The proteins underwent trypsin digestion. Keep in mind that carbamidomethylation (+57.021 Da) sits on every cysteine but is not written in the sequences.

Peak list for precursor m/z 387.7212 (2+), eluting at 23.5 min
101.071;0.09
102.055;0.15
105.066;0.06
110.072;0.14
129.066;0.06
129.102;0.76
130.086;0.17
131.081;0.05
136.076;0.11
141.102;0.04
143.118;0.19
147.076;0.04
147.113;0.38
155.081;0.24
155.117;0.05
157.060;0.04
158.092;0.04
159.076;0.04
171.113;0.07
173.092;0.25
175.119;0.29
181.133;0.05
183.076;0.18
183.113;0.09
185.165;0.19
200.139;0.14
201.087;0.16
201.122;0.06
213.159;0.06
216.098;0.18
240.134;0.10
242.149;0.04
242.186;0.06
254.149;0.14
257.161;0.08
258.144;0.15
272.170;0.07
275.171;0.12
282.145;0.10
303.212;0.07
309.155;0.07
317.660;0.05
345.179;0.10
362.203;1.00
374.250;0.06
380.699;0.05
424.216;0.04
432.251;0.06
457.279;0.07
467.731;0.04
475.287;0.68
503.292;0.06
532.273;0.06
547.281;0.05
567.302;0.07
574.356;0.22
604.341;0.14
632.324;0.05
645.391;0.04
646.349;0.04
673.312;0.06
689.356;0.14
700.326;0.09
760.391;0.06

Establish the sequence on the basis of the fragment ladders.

In neutral form, the 2+ precursor at m/z 387.7212 has a mass of 773.428 Da.

y ladder from the C-terminus, baseline water + proton = 19.018:
y1 147.113: +128.095 = K
y2 275.171: +128.058 = Q
y3 362.203: +87.032 = S
y4 475.287: +113.084 = L/I
y5 574.356: +99.069 = V
y6 645.391: +71.035 = A
Between the last y ion and the whole peptide (MH+): 129.04 = E

The peptide matched here is EAVISQK; its mass is calculated as 773.428 Da. The mass differences alone cannot distinguish L from I.

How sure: 85%
Alternative assignments: EAVLSQK (10%)
Fragment matches, taking the likeliest candidate:
y1: 147.113
y2: 275.171
y3: 362.203
y4: 475.287
y5: 574.356
y6: 645.391
b2: 201.087
y1-H2O: 129.102
y1-NH3: 130.086
y2-H2O: 257.161
y2-NH3: 258.144
y3-NH3: 345.179
y4-H2O: 457.279
b2-H2O: 183.076
b3-H2O: 282.145
a1: 102.055
a2: 173.092
int AV-CO: 143.118
int AV: 171.113
int IS-H2O: 183.113
int VI-CO: 185.165
int IS: 201.122
int VI: 213.159
int SQ: 216.098
immonium Q: 101.071